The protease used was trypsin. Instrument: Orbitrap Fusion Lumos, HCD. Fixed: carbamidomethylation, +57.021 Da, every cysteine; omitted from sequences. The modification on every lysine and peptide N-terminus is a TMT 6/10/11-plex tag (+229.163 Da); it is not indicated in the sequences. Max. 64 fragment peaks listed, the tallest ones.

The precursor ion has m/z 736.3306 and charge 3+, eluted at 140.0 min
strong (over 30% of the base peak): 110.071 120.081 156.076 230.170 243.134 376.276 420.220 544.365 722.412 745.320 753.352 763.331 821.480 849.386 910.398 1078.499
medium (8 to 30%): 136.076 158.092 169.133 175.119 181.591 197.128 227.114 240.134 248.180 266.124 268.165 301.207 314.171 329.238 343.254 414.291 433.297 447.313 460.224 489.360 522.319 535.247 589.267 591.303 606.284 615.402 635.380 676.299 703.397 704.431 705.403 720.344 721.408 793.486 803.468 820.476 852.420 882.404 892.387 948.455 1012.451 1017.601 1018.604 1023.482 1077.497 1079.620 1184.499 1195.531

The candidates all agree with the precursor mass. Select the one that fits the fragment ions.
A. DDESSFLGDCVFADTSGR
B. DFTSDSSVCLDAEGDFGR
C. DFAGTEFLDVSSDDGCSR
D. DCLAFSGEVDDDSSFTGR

Chosen: A (DDESSFLGDCVFADTSGR). b and y ions matched: 15 for A, 2 for B, 1 for C and 1 for D.

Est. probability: 99%
Fragment assignments: 230.17 is whole tag; 763.33 is b5; 120.08 is immonium F; 753.35 is y7; 910.40 is b6; 420.22 is y4; 745.32 is b5-H2O; 882.40 is a6; 175.12 is y1; 606.28 is y6; 460.22 is b2; 535.25 is y5; 892.39 is b6-H2O; 676.30 is b4; 589.27 is b3; 852.42 is y8; 1012.45 is y9; 1184.50 is y11; 1023.48 is b7; 1195.53 is b9; 158.09 is y1-NH3